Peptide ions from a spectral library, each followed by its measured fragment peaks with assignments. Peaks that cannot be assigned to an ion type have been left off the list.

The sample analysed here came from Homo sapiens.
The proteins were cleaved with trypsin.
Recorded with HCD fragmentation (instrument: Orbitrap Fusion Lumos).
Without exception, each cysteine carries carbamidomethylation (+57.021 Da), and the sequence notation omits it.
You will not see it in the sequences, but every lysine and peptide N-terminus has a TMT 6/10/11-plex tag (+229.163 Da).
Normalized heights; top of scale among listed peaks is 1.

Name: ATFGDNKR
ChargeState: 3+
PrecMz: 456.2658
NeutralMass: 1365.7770
masses: [112.086,120.080,158.092,175.119,230.170,266.692,273.213,301.208,315.199,323.714,374.260,384.246,402.255,450.264,483.271,515.351,521.327,533.797,549.325,606.340,629.393,721.372,801.445,818.469,835.415]
heights: [0.050,0.286,0.103,0.400,0.987,0.044,0.087,0.233,0.122,1.000,0.088,0.046,0.431,0.058,0.064,0.086,0.063,0.174,0.121,0.870,0.056,0.564,0.091,0.047,0.054]
ion: ["immonium R-NH3","immonium F","y1-NH3","y1","intact tag","y2²⁺","a1","b1","y3-NH3²⁺","y3²⁺","a2","b2-H2O","b2","parent-H2O³⁺","y6²⁺","y2-NH3","a3","y7²⁺","b3","b4","y3-NH3","b5","y5-NH3","y5","b6"]
Confidence: 99%

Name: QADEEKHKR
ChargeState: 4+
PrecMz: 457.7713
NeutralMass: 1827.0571
masses: [110.071,175.119,230.171,330.234,335.222,342.904,358.230,385.918,428.932,453.269,453.517,453.767,490.953,515.350,544.293,551.985,580.323,645.338,648.854,673.336,727.411,735.924,802.379]
heights: [0.174,0.298,0.633,0.052,0.062,0.225,0.158,0.239,1.000,0.089,0.300,0.220,0.087,0.054,0.765,0.322,0.234,0.045,0.072,0.179,0.064,0.159,0.141]
ion: ["immonium H","y1","intact tag","a1","y3²⁺","y4³⁺","b1","y5³⁺","y6³⁺","parent-H2O⁴⁺","parent-NH3⁴⁺","parent-NH3⁴⁺ M+1","y8³⁺","y2-NH3","b3","b8³⁺","b6²⁺","a4","b7²⁺","b4","y8-NH3²⁺","y8²⁺","b5"]
Confidence: 99%

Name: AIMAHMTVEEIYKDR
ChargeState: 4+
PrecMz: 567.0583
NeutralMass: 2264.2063
masses: [110.071,136.075,173.128,175.119,201.123,230.170,233.095,269.106,301.207,377.218,386.299,414.292,442.738,462.280,484.257,493.262,526.801,533.793,545.333,550.623,562.556,562.808,588.375,591.323,607.318,616.369,640.858,671.840,682.378,691.381,747.895,753.430,756.901,793.441,810.466,825.433,860.952,923.554,1052.600,1181.633]
heights: [0.662,0.043,0.061,0.209,0.028,0.117,0.034,0.048,0.073,0.353,0.028,0.214,0.057,0.105,0.095,0.082,0.098,0.030,0.436,0.074,0.081,0.093,0.082,0.180,0.031,1.000,0.262,0.035,0.050,0.713,0.097,0.068,0.654,0.043,0.046,0.065,0.031,0.026,0.030,0.050]
ion: ["immonium H","immonium Y","int. TV-CO","y1","int. TV","intact tag","int. MT","int. HM","b1","b5²⁺","a2","b2","b6²⁺","y5²⁺","b7-H2O²⁺","b7²⁺","y6²⁺","b8-H2O²⁺","b3","y11³⁺","parent-H2O⁴⁺","parent-NH3⁴⁺","a4","y7²⁺","b9²⁺","b4","y8²⁺","b10²⁺","y9-H2O²⁺","y9²⁺","y10-H2O²⁺","b5","y10²⁺","y4-NH3","y4","y11²⁺","y12²⁺","y5","y6","y7"]
Confidence: 99%

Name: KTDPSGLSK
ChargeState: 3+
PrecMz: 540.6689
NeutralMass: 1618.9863
masses: [230.170,344.742,376.276,402.255,463.308,494.298,522.809,534.665,576.395,579.352,633.412,720.446,799.483,803.503,817.497,1033.570]
heights: [0.103,0.019,0.067,1.000,0.075,0.019,0.030,0.019,0.022,0.016,0.048,0.041,0.017,0.065,0.423,0.013]
ion: ["intact tag","b2²⁺","y1","b3²⁺","y2","b5²⁺","b6²⁺","parent-H2O³⁺","y3","b7²⁺","y4","y5","y6-H2O","b3","y6","y8"]
Confidence: 99%

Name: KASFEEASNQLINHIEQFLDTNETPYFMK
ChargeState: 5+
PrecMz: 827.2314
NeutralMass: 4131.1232
masses: [110.071,120.080,136.075,216.098,226.081,230.170,233.128,244.092,261.123,345.141,376.276,408.192,457.754,507.316,511.307,575.828,611.348,654.385,654.864,676.702,677.037,711.884,712.384,714.398,714.731,757.412,757.745,775.914,776.415,800.098,800.432,817.447,832.456,832.956,849.126,888.997,889.501,914.500,925.152,925.492,946.018]
heights: [0.127,0.195,0.068,0.079,0.084,0.127,0.398,0.088,0.223,0.085,0.419,0.109,0.235,0.564,0.124,0.186,0.175,0.727,0.099,0.172,0.250,0.108,0.130,0.112,0.227,0.239,0.364,0.394,0.435,0.426,0.809,0.261,0.247,0.290,0.084,0.123,0.175,1.000,0.119,0.345,0.156]
ion: ["immonium H","immonium F","immonium Y","int. TN","int. NE-H2O","intact tag","int. PY-CO","int. NE","int. PY","int. TNE","y1","int. PYF","y5²⁺","y2","b5²⁺","b6²⁺","b7²⁺","y3","b8²⁺","b14³⁺","b14³⁺ M+1","b9²⁺","b9²⁺ M+1","b15³⁺","b15³⁺ M+1","b16³⁺","b16³⁺ M+1","b10²⁺","b10²⁺ M+1","b17³⁺","b17³⁺ M+1","y4","b11²⁺","b11²⁺ M+1","b18³⁺","b12²⁺","b12²⁺ M+1","y5","b20³⁺","b20³⁺ M+1","b13²⁺"]
Confidence: 99%